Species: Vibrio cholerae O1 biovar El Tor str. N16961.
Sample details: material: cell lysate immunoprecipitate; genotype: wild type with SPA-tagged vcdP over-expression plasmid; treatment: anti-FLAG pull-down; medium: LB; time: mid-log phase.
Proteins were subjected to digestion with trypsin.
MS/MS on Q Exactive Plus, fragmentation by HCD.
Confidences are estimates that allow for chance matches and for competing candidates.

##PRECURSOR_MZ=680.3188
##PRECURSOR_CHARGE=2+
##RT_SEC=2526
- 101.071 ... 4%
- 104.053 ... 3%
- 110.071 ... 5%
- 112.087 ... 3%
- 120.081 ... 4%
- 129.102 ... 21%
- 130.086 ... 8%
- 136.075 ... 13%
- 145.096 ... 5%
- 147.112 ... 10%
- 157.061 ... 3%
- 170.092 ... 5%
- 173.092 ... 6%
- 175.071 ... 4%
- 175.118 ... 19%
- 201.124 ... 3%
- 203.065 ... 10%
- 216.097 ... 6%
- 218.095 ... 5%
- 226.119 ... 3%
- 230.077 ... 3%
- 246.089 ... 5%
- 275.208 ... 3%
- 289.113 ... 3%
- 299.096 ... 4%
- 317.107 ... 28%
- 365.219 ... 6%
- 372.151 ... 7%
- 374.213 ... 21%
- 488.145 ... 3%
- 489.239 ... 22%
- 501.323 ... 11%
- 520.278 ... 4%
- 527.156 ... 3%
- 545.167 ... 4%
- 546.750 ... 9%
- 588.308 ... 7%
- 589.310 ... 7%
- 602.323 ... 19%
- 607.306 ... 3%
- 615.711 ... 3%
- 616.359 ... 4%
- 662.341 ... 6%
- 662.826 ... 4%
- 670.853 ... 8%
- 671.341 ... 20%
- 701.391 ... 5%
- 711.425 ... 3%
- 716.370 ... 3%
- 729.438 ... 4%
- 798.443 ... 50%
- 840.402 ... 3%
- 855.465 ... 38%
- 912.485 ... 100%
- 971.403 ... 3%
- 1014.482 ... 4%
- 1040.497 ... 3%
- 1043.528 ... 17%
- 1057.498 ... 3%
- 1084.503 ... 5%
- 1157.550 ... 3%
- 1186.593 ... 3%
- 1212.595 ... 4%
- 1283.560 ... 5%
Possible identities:
1. SDNMGGPVIDAQR 0.99
Modifications: none; Elemental formula: C54H90N18O21S; Precursor mass error: -1.3 ppm; Explained intensity: 60%; Bond coverage: 10 of 12; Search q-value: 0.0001; Measured neutral mass: 1358.623 Da
Assigned peaks:
101.07  immonium Q
104.05  immonium M
112.09  immonium R-NH3
175.07  a2
175.12  y1
203.07  b2
218.10  int NM-CO
230.08  int DN
246.09  int NM
289.11  a3
299.10  b3-H2O
317.11  b3
374.21  y3
488.15  b5-NH3
489.24  y4
545.17  b6-NH3
602.32  y5
701.39  y6
798.44  y7
855.47  y8
912.49  y9
1043.53  y10